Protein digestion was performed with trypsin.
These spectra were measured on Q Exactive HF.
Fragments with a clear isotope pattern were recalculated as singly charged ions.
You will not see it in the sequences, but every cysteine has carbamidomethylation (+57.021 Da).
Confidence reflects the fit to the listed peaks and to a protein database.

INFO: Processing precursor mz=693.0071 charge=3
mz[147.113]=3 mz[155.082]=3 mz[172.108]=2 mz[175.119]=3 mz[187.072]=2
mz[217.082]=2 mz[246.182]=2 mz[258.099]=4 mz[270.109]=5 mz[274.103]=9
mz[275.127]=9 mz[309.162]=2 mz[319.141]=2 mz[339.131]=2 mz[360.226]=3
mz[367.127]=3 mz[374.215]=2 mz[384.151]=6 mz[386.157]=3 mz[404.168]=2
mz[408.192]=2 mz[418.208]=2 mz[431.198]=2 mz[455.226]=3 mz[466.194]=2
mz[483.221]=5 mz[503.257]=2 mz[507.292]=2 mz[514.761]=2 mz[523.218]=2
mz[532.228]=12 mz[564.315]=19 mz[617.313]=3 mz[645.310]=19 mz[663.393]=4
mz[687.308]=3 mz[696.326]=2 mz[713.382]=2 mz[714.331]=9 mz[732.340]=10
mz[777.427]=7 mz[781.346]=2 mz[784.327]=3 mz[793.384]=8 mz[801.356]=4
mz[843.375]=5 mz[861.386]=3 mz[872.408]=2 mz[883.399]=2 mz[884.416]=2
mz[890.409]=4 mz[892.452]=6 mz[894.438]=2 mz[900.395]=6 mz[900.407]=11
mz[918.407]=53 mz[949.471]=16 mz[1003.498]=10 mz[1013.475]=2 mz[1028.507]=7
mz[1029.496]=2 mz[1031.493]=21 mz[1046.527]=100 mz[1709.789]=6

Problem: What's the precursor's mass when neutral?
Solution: Taking the proton mass 1.00728 off the m/z and then multiplying by 3 gives 2075.999 Da.

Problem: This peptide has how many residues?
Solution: The peptide has 19 residues.

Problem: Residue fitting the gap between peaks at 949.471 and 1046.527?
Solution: Observed 97.056, residue mass 97.053, matched to proline (P).

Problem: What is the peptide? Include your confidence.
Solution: HHEQLSEGLPGDNVGFNVK
Confidence: 99%
Alternatives: nothing close

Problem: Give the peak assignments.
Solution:
147.11,y1
155.08,internal PG
187.07,internal EG
217.08,internal SE
246.18,y2
270.11,internal PGD
274.10,internal SEG
275.13,b2
319.14,internal GFN
360.23,y3
384.15,internal PGDN
386.16,b3-H2O
404.17,b3
418.21,internal NVGF
431.20,b7^2
483.22,internal PGDNV
507.29,y4
514.76,y10-H2O^2
532.23,b4
564.32,y5
617.31,a5
645.31,b5
714.33,b6-H2O
732.34,b6
777.43,y7
843.38,b7-H2O
861.39,b7
890.41,a8
892.45,y8
900.40,b8-H2O
918.41,b8
949.47,y9
1003.50,a9
1013.48,b9-H2O
1028.51,y10-H2O
1029.50,y10-NH3
1031.49,b9
1046.53,y10

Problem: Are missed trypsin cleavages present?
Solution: None were missed.

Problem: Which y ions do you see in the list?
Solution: y1, y2, y3, y4, y5, y7, y8, y9 and y10.

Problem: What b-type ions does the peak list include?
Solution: b2, b3, b4, b5, b6, b7, b8 and b9.